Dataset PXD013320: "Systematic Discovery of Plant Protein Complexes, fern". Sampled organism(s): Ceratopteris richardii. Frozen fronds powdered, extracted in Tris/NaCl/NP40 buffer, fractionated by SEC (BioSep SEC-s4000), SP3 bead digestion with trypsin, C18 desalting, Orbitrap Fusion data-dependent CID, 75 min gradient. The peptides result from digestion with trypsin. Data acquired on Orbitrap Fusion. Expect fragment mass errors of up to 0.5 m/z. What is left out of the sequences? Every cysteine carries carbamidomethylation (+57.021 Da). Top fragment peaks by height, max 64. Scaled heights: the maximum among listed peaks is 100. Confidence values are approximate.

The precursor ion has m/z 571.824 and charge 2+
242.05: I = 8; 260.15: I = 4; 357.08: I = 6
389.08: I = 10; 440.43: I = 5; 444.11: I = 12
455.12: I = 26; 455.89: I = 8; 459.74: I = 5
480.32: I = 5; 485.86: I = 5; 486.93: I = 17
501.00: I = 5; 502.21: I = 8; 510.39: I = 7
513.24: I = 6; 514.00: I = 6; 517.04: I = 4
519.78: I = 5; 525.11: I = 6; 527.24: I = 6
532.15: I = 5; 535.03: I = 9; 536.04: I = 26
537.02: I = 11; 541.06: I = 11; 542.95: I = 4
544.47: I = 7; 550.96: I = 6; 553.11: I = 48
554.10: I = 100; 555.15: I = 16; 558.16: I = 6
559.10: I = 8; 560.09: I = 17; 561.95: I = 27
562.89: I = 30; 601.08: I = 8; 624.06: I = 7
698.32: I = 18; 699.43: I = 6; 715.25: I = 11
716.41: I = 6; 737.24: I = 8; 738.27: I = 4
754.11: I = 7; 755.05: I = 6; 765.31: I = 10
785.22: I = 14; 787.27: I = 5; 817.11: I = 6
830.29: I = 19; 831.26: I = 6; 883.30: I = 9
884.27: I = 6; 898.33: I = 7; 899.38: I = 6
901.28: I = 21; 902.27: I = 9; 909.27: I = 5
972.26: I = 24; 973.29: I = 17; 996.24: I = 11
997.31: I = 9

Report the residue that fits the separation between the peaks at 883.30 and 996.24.
Delta = 112.94; match: leucine or isoleucine (L/I) (residue mass 113.08).

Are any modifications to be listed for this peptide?
None to report.

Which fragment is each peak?
562.89 parent-H2O++ | 972.26 y9 | 901.28 y8 | 830.29 y7 | 973.29 y9 iso1 | 996.24 b10 | 715.25 y6 | 389.08 y3 | 883.30 b9 | 902.27 y8 iso1 | 502.21 y4 | 737.24 b8-NH3 | 624.06 b7-NH3 | 754.11 b8 | 831.26 y7 iso1 | 525.11 b6-NH3 | 716.41 y6 iso1 | 260.15 y2 | 738.27 b8-NH3 iso1

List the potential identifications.
GLAADNVLELK
Match probability: 0.99

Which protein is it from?
FAD-binding PCMH-type domain-containing protein (KP509_10G012700, A0A8T2TW97), residues 264 to 274.